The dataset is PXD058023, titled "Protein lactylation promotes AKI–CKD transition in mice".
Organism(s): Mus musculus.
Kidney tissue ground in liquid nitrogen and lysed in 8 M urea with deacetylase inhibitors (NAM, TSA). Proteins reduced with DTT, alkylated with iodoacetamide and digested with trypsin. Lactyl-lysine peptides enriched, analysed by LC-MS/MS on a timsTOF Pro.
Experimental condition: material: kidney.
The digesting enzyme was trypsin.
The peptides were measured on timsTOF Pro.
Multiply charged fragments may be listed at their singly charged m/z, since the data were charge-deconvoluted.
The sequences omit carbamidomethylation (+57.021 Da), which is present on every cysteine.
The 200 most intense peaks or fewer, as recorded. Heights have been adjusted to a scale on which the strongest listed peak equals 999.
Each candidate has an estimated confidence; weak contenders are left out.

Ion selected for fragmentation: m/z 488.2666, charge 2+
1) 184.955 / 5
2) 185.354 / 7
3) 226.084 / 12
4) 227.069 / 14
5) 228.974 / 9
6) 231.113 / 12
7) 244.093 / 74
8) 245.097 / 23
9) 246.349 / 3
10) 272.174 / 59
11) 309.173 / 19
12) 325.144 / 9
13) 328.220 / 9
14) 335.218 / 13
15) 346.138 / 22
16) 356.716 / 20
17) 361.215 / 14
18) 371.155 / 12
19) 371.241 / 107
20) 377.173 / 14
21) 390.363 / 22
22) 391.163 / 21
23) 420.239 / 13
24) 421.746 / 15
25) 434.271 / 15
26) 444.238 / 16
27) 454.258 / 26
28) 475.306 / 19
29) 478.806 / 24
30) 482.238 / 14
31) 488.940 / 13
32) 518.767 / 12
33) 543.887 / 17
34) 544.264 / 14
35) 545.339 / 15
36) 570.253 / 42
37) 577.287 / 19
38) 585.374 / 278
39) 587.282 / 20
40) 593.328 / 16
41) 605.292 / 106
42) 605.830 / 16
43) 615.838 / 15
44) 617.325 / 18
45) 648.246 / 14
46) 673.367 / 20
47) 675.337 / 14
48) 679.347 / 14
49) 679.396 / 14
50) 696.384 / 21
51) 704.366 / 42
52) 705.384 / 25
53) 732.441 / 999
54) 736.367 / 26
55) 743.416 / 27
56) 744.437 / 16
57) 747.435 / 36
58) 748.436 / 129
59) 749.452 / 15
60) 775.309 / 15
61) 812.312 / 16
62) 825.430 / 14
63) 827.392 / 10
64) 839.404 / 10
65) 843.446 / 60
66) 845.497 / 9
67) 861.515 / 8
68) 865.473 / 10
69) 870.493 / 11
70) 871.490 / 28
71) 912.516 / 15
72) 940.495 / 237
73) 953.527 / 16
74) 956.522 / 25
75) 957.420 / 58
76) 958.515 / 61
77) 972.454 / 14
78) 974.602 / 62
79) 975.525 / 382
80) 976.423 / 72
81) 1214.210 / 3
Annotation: 272.174: y2; 371.241: y3; 585.374: y4; 732.441: y5; 244.093: b2; 391.163: b3; 605.292: b4; 704.366: b5; 226.084: b2-H2O; 227.069: b2-NH3; 587.282: b4-H2O; 975.525: precursor; 245.097: b2 iso1
Putative peptide: DQFK[+86.0368]VPR (90%)
Monoisotopic mass: 974.5185 Da | Precursor error: +0.1 ppm | Intensity explained: 56% | Cleavages seen: 4 of 6 | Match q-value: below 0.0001